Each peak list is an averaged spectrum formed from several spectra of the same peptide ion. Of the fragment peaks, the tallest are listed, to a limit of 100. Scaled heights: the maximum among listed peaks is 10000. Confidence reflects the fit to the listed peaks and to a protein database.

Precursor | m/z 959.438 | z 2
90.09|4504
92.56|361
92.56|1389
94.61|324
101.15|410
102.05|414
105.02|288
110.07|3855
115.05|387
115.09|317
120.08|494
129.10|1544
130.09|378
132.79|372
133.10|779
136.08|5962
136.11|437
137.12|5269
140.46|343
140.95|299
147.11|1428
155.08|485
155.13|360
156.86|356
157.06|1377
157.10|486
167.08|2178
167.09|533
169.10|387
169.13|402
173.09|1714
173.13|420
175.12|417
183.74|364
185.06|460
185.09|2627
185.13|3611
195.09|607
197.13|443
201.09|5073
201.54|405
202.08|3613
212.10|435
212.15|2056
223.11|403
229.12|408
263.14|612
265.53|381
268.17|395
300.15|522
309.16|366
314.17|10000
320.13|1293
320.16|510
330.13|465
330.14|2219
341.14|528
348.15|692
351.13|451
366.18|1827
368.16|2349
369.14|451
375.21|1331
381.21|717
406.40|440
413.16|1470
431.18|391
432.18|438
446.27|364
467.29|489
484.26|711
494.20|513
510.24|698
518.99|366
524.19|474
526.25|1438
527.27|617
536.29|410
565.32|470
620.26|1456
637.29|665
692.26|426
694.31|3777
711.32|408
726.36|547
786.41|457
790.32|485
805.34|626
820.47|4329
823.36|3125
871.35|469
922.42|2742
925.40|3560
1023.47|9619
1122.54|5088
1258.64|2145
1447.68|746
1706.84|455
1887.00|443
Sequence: SNPSY(carb)K(carb)VTVEGHADER(carb), possible
Peak labels: [(102.05, "imm E"), (110.07, "imm H"), (136.08, "imm Y"), (185.06, "b2-17"), (202.08, "b2"), (330.14, "y2-17"), (368.16, "b4-18"), (369.14, "b4-17")]

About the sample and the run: Sample: Escherichia coli. The peptide ions were fragmented by HCD.